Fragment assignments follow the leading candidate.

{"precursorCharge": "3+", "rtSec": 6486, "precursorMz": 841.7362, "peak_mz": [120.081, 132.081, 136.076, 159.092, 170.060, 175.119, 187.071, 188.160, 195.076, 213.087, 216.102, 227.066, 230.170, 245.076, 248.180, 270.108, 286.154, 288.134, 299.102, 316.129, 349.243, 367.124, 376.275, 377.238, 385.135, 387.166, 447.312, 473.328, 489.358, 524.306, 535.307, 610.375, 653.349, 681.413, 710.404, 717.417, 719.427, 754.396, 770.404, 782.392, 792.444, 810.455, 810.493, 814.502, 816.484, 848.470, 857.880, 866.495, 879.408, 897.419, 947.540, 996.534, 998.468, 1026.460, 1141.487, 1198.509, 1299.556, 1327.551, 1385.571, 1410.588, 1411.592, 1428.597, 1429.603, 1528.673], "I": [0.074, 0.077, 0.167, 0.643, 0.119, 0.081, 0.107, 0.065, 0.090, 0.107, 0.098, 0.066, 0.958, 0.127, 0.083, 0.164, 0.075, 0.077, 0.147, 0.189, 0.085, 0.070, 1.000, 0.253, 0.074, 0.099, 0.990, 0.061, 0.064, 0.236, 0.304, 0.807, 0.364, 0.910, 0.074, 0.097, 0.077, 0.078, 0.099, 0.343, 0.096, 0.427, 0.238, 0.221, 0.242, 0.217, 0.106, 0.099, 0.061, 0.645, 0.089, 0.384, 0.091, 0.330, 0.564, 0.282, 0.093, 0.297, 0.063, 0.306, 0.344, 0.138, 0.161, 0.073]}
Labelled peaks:
m/z 376.275: y1+
m/z 447.312: y2+
m/z 610.375: y3+
m/z 681.413: y4+
m/z 810.455: y5+
m/z 996.534: y6+
m/z 377.238: b1+
m/z 524.306: b2+
m/z 653.349: b3+
m/z 782.392: b4+
m/z 897.419: b5+
m/z 1026.460: b6+
m/z 1141.487: b7+
m/z 1198.509: b8+
m/z 1327.551: b9+
m/z 1428.597: b10+
m/z 792.444: y5-H2O+
m/z 879.408: b5-H2O+
m/z 1410.588: b10-H2O+
m/z 349.243: a1+
m/z 754.396: a4+
m/z 998.468: a6+
m/z 1299.556: a9+
m/z 187.071: int GE
m/z 227.066: int ED-H2O
m/z 245.076: int ED
m/z 286.154: int VW
m/z 288.134: int WE-CO
m/z 316.129: int WE
m/z 387.166: int WEA
m/z 120.081: imm(F)
m/z 136.076: imm(Y)
m/z 159.092: imm(W)
m/z 230.170: cleaved tag
m/z 1411.592: b10-H2O+ isotope
m/z 1429.603: b10+ isotope
First choice: [TMT6plex]-FFEEDEDGETVWEAYAK[TMT6plex]
Assignment confidence: 99%
PTMs: a TMT 6/10/11-plex tag on the N-terminus and a TMT 6/10/11-plex tag on K17; Explained intensity: 78%; Backbone bonds with an ion: 16 of 16; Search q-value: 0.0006; Residues the ladder does not order: none

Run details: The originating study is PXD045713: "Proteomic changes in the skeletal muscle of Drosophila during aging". Organism(s): Drosophila melanogaster. Sample conditions: run type: fraction series; strain: w1118; material: thorax (skeletal muscle), male; mixed conditions: age 1 week and 8 weeks; fraction: 9. Cleaved with trypsin. How were the spectra acquired? On Orbitrap Fusion, using HCD.